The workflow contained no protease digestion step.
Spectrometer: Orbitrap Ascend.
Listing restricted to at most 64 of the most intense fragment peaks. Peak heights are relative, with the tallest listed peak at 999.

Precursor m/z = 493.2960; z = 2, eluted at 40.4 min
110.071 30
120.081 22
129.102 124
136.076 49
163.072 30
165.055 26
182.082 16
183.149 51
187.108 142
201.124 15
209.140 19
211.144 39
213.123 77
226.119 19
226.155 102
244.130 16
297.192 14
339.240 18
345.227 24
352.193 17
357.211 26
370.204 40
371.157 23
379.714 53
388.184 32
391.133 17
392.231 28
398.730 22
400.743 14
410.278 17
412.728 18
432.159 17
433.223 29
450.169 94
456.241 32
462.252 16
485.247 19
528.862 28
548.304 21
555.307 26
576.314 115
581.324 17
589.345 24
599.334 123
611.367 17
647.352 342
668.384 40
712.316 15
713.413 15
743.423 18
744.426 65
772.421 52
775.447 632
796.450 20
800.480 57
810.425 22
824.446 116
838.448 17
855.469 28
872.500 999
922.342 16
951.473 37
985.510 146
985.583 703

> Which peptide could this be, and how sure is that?
LPKAGKFGPA
Confidence in the match: very strong, 99%
Competing matches: nothing close

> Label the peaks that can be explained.
y2 at 187.108; y3 at 244.130; y6 at 576.314; y7 at 647.352; y8 at 775.447; y9 at 872.500; b2 at 211.144; b3 at 339.240; b4 at 410.278; y3-H2O at 226.119; y8-NH3 2+ at 379.714; y9-NH3 at 855.469; a2 at 183.149; precursor at 985.583; int(PK) at 226.155; int(PKA) at 297.192; F immonium at 120.081

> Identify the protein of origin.
Cyclic GMP-AMP synthase (CGAS, Q8N884), residues 45 to 54.